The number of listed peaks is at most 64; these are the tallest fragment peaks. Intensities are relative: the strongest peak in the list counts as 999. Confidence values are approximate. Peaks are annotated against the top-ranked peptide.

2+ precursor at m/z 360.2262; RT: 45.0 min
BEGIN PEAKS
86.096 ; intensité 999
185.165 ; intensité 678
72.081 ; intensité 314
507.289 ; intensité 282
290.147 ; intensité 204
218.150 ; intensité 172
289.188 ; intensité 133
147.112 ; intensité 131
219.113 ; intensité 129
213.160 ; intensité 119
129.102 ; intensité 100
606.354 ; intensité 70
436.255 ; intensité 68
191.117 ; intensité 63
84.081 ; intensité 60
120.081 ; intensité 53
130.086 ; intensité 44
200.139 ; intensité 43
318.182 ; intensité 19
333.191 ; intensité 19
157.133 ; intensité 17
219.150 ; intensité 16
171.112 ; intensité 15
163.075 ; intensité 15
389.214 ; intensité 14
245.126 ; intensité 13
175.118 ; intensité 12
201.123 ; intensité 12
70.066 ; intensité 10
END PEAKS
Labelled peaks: [(147.112, "y1 +K"), (218.150, "y2 +A"), (289.188, "y3 +A"), (436.255, "y4 +F"), (507.289, "y5 +A"), (606.354, "y6 +V"), (213.160, "b2 +LV"), (129.102, "y1-H2O"), (130.086, "y1-NH3"), (200.139, "y2-H2O"), (201.123, "y2-NH3"), (185.165, "a2"), (171.112, "VA internal"), (191.117, "AF-CO internal"), (219.113, "AF internal"), (290.147, "AFA internal"), (318.182, "VAF internal"), (72.081, "imm. V"), (84.081, "imm. K-NH3"), (86.096, "imm. L/I"), (120.081, "imm. F")]
Ranked matches:
1) LVAFAAK [secure]
Modified residues: none
Precursor mass error: +0.1 ppm
Bond coverage: 6 of 6

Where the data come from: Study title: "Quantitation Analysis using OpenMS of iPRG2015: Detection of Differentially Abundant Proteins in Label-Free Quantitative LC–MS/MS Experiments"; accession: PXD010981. This sample is of Saccharomyces cerevisiae origin. The sample: strain: S288c (ATCC 204508); material: tryptic digest of whole cells with spiked-in protein digests; spike-in mixture: sample 1. Enzymatic digestion was performed using trypsin. The measurements used Q Exactive as the mass spectrometer and HCD for fragmentation.